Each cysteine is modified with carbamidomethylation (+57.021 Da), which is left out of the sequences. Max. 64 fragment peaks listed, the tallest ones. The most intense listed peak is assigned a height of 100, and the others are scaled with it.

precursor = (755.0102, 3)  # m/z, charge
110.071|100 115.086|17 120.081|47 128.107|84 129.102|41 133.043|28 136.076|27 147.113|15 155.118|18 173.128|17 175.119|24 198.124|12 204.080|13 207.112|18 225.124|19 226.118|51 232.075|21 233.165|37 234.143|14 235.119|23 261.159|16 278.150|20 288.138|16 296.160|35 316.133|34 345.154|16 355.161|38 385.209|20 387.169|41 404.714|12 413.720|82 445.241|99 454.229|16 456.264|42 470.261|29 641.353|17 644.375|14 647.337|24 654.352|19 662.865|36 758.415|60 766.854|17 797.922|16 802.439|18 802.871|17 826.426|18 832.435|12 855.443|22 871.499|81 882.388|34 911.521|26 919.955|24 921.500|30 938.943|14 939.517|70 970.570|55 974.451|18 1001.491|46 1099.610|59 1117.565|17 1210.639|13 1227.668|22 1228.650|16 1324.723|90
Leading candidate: (ac)-LCALCAGDDQGLDKCVPNSK
Confidence: 0.40
Other possibilities: none found
Neutral mass: 2262.009 Da
What each peak is: 128.107 [a1], 129.102 [y1-H2O], 133.043 [Imm-C(cam)], 147.113 [y1], 234.143 [y2], 288.138 [a2], 316.133 [b2], 387.169 [b3], 445.241 [y4], 766.854 [y14^2+], 832.435 [y7], 882.388 [y16^2+], 974.451 [y18^2+], 1117.565 [y10]

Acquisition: Digest: trypsin. The instrument in this experiment was Orbitrap Exploris 480.